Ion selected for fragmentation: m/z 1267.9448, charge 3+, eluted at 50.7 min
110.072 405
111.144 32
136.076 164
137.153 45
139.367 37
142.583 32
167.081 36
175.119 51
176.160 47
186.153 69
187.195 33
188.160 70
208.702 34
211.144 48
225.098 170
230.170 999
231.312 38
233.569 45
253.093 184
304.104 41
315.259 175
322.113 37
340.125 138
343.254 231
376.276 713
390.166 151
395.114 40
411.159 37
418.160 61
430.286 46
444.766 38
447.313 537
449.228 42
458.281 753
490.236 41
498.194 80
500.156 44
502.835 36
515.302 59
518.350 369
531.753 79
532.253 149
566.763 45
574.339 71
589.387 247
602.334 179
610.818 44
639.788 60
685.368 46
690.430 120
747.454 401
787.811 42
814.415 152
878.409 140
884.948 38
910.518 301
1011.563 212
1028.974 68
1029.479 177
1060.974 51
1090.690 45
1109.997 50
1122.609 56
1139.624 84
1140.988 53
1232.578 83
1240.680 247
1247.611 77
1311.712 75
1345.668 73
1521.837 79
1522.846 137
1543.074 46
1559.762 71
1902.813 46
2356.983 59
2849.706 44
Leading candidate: (tmt)-LDGSM(ox)ETTSEIVDSASHDC(cam)PLATQTYGTAAAK(tmt)
ID confidence: very strong, 99%
Modifications: a TMT 6/10/11-plex tag on the N-terminus, oxidation on M5, carbamidomethylation on C19 and a TMT 6/10/11-plex tag on K32 | Molecular formula: C153[13C]8H259N39[15N]2O60S2 | Calculated monoisotopic mass: 3800.8126 Da | Error: -0.0 ppm | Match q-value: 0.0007 | Organism: Mus musculus | Precursor neutral mass: 3800.813 Da | Order not shown by the fragments: M5-E6, T7-D18, P20-L21
Marked peaks:
- H immonium, 110.072
- Y immonium, 136.076
- int(PL), 211.144
- int(SH), 225.098
- whole tag, 230.170
- int(HD), 253.093
- a(1), 315.259
- int(SHD-H2O), 322.113
- int(SHD), 340.125
- b(1), 343.254
- y(1), 376.276
- int(ASHD), 411.159
- a(2), 430.286
- y(2), 447.313
- b(2), 458.281
- int(SHDC(cam)), 500.156
- b(3), 515.302
- y(3), 518.350
- a(4), 574.339
- y(4), 589.387
- b(4), 602.334
- b(5)-CH4SO, 685.368
- y(5), 690.430
- y(6), 747.454
- b(6)-CH4SO, 814.415
- b(6), 878.409
- y(7), 910.518
- y(8), 1011.563
- b(18)++, 1060.974
- y(9), 1139.624
- b(19)++, 1140.988
- b(10)-CH4SO, 1232.578
- y(10), 1240.680
- y(11), 1311.712
- b(11)-CH4SO, 1345.668
- y(13), 1521.837
- y(13) isotope, 1522.846
- b(13)-CH4SO, 1559.762

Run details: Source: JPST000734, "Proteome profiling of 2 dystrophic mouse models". Species of origin: Mus musculus. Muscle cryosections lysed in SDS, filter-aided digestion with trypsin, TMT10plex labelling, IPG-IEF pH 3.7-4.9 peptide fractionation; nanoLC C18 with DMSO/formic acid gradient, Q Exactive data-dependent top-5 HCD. Experimental condition: strain: C57BL/6 background; material: tibialis anterior muscle; health: mixed: healthy and Duchenne muscular dystrophy models; time: 16 weeks of age; multiplexed genotypes: wild type, mdx, mdx52 (3 mice each); fraction: IEF fraction 16. The digesting enzyme was trypsin. Note that the data were acquired on Q Exactive with HCD fragmentation.